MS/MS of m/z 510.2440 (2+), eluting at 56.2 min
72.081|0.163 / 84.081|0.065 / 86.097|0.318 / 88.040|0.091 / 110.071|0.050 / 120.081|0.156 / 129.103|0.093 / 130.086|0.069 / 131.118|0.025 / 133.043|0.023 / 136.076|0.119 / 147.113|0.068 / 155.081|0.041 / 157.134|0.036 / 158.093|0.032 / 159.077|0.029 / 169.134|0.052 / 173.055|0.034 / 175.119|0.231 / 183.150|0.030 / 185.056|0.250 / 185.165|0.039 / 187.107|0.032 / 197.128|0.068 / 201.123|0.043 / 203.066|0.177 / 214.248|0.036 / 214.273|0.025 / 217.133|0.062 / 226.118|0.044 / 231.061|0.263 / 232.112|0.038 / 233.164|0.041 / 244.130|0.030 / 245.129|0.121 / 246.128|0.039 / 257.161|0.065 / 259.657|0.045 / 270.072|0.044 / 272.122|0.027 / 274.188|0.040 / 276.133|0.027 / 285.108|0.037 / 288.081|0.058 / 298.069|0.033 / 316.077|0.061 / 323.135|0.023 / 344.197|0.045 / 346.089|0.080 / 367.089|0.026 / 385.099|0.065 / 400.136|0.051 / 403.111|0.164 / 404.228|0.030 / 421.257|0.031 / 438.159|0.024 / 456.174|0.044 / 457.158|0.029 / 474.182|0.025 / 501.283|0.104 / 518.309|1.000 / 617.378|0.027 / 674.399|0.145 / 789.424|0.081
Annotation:
y1 +R: 175.119
y2 +V: 274.188
y3 +F: 421.257
y4 +P: 518.309
y4++: 259.657
y5 +V: 617.378
y6 +G: 674.399
y7 +N(deam): 789.424
b2 +DD: 231.061
b3 +N(deam): 346.089
b4 +G: 403.111
y1-NH3: 158.093
y2-NH3: 257.161
y3-NH3: 404.228
y4-NH3: 501.283
b4-H2O: 385.099
a1: 88.040
a2: 203.066
int. VP-CO: 169.134
int. N(deam)G: 173.055
int. VP: 197.128
int. PF-CO: 217.133
int. PF: 245.129
int. N(deam)GV: 272.122
int. DN(deam)G: 288.081
int. VPF: 344.197
Imm-V: 72.081
Imm-F: 120.081
Interpretation: DDN(deam)GVPFVR
Probability correct: 0.99
Modified residues: deamidation on N3 | Calculated monoisotopic mass: 1018.4720 Da | Error: +1.4 ppm | Intensity explained: 63% | Bond coverage: 7 of 8 | Observed mass: 1018.473 Da | Stretches of unproven order: none

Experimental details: Organisms in this study: Bos taurus and Mus musculus. Conditions of this sample: material: retina serial section; section number: 4. Protease: trypsin. The mass spectrometer used was Q Exactive HF, with HCD as the fragmentation method.